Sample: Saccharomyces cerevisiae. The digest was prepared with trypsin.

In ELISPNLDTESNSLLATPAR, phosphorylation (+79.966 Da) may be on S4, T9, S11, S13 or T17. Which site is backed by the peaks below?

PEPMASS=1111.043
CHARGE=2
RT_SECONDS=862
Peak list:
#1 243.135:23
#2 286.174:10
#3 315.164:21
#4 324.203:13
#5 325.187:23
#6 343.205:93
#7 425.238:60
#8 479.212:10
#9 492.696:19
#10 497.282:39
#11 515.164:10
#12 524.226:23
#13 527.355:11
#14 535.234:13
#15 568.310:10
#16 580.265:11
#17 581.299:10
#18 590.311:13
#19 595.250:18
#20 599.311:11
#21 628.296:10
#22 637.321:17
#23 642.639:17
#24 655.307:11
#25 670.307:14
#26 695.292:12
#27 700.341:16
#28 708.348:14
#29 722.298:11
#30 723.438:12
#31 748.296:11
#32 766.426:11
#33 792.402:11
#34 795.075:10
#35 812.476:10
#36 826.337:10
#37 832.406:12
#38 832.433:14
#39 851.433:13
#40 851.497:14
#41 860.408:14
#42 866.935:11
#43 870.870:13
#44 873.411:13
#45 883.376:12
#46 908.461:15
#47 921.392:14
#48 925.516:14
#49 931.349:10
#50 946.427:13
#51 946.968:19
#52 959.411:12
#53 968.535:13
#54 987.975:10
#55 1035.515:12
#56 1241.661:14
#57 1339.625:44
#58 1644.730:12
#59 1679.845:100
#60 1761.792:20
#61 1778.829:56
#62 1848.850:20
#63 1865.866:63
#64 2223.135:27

T17 carries the modification: ELISPNLDTESNSLLAT[+79.9663]PAR. What is seen for y4 at 524.226, y5 at 595.250 and y6 at 708.348 fits T17 and does not fit S13. Placement on T17 fits y4 at 524.226, y5 at 595.250 and y8 at 908.461; placement on S11 does not. There is a fit between y4 at 524.226, y5 at 595.250 and y8 at 908.461 and T17, and none between y4 at 524.226, y5 at 595.250 and y8 at 908.461 and T9.

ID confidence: almost certain
Peak labels: 343.21 y3, 524.23 y4, 595.25 y5, 708.35 y6, 908.46 y8, 1339.63 y12, 670.31 y12++, 1778.83 y16, 1865.87 y17, 243.14 b2, 497.28 y5-H3PO4, 723.44 y7-H3PO4, 1241.66 y12-H3PO4, 792.40 y15-H3PO4++, 1761.79 y16-NH3, 1848.85 y17-NH3, 425.24 b4-H2O, 637.32 b6-NH3, 1679.85 b16-H2O, 315.16 int(NSL), 325.19 int(PNL)